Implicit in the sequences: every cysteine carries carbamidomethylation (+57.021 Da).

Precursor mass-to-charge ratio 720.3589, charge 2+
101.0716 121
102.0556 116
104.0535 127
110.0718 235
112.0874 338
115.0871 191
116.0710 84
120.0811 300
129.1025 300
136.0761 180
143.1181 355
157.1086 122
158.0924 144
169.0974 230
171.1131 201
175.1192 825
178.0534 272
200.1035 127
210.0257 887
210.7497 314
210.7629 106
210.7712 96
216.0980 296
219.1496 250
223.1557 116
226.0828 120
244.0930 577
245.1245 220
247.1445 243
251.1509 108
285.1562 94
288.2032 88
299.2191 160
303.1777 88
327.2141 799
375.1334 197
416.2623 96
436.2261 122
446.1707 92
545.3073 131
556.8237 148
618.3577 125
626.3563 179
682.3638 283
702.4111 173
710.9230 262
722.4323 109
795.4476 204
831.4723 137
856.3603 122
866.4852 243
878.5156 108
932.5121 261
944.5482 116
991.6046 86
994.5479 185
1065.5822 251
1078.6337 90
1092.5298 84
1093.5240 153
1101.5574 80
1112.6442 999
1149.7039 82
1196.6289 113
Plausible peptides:
* NEMAQALHEIQR (prob. 99%)
PTMs: none | Elemental formula: C59H98N20O20S | Calculated monoisotopic mass: 1438.6987 Da | Precursor mass error: +3.2 ppm | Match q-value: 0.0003 | Observed mass: 1438.703 Da | Order not fixed by the main ion series: N1-E2
Assignments:
  175.12 y(1)
  303.18 y(2)
  416.26 y(3)
  545.31 y(4)
  682.36 y(5)
  795.45 y(6)
  866.49 y(7)
  994.55 y(8)
  1065.58 y(9)
  1196.63 y(10)
  244.09 b(2)
  375.13 b(3)
  446.17 b(4)
  157.11 y(1)-H2O
  158.09 y(1)-NH3
  226.08 b(2)-H2O
  216.10 a(2)
  101.07 imm Q
  102.06 imm E
  104.05 imm M
  110.07 imm H
  112.09 imm R-NH3

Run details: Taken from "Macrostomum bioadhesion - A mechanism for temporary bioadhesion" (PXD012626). Origin (species): Macrostomum lignano. Experimental condition: strain: DV1; material: tail tissue; extract: deglycosylated. Peptides were produced with trypsin as the protease. Acquisition: HCD on Q Exactive.